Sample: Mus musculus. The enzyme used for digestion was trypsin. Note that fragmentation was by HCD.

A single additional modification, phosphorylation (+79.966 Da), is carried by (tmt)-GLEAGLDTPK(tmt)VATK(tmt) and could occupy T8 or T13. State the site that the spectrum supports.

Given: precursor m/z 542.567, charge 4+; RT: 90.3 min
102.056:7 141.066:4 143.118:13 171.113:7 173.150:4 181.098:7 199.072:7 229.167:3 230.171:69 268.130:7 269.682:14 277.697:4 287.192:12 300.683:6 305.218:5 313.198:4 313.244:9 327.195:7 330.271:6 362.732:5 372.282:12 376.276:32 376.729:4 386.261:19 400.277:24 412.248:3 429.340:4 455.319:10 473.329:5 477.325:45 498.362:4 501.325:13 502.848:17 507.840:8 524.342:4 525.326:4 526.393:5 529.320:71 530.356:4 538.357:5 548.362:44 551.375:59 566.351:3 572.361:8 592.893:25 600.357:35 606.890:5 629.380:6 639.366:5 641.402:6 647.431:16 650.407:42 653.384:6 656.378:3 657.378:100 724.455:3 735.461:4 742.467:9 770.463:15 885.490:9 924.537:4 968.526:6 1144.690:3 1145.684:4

The site is T8: (tmt)-GLEAGLDT(ph)PK(tmt)VATK(tmt). Take y2 at 477.325, y3 at 548.362 and y6++ at 551.375: this evidence fits T8 and not T13.

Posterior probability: 99%
Fragment ions: 102.056 [imm. E] | 143.118 [int GL-CO] | 171.113 [int GL] | 230.171 [whole tag] | 287.192 [b1] | 372.282 [a2] | 376.276 [y1] | 400.277 [b2] | 455.319 [int PK(tmt)] | 477.325 [y2] | 501.325 [a3] | 502.848 [y5++] | 529.320 [b3] | 530.356 [y3-H2O] | 548.362 [y3] | 551.375 [y6++] | 572.361 [a4] | 592.893 [y7-H3PO4++] | 600.357 [b4] | 629.380 [a5] | 639.366 [b5-H2O] | 647.431 [y4] | 650.407 [y8-H3PO4++] | 657.378 [b5] | 735.461 [y10-H3PO4++] | 742.467 [a6] | 770.463 [b6] | 885.490 [b7] | 968.526 [b8-H3PO4]